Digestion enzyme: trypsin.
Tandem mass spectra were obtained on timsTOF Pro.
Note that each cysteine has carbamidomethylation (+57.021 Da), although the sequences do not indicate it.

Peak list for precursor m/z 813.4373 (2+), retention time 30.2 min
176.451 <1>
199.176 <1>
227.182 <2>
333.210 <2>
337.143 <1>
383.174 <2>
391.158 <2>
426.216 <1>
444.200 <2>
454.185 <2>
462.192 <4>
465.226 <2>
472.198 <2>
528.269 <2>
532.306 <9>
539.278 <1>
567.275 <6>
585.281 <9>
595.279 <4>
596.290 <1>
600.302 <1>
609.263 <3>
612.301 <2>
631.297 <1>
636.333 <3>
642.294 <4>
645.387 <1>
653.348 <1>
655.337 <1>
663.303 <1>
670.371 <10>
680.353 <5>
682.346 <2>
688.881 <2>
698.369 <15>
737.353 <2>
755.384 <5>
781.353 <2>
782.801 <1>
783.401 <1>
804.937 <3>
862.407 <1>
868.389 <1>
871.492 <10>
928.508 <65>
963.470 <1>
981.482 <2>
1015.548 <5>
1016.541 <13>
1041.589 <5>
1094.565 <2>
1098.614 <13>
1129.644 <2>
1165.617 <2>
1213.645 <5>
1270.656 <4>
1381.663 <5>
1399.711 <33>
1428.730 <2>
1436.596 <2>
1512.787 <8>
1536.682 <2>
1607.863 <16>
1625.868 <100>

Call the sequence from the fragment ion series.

The precursor at m/z 813.4373, charge 2+, has a neutral mass of 1624.860 Da.

Starting from water plus a proton (19.018), the y series reads from the C-terminus:
y 333.210: +314.192 = a gap (could be K + W, in either order)
y 532.306: +199.096 = a gap (could be A + Q, in either order)
y 645.387: +113.081 = L/I
y 871.492: +226.105 = a gap (could be E + P, in either order)
y 928.508: +57.016 = G
y 1041.589: +113.081 = L/I
y 1098.614: +57.025 = G
y 1213.645: +115.031 = D
y 1270.656: +57.011 = G
y 1399.711: +129.055 = E
y 1512.787: +113.076 = L/I
Mass difference, last y ion to MH+: 113.08 = L/I

b ions in order from the N-terminus, measured from a proton (1.007):
b 528.269: +527.262 = a stretch of undetermined residues
b 585.281: +57.012 = G
b 698.369: +113.088 = L/I
b 755.384: +57.015 = G
b 981.482: +226.098 = a gap (could be E + P, in either order)
b 1094.565: +113.083 = L/I
b 1165.617: +71.052 = A

Joining the ladders at b 1165.617 and y 333.210: 128.05 = Q

Combined: LLEGDGLG(226.098 Da)LAQ(314.192 Da). These steps give only the mass of each gap. Each L may be isoleucine.

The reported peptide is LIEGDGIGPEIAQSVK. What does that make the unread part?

Gap 226.098 -> PE (226.095)
Gap 314.192 -> SVK (314.195)
Total: 1624.867 Da calculated, 1624.860 Da from the precursor.

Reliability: secure
Peaks accounted for:
333.210  y3
532.306  y5
645.387  y6
871.492  y8
928.508  y9
1041.589  y10
1098.614  y11
1213.645  y12
1270.656  y13
1399.711  y14
1512.787  y15
528.269  b5
585.281  b6
698.369  b7
755.384  b8
981.482  b10
1094.565  b11
1165.617  b12
567.275  b6-H2O
680.353  b7-H2O
963.470  b10-H2O
670.371  a7
804.937  prec-NH3 2+
1625.868  prec
539.278  internal-PEIAQ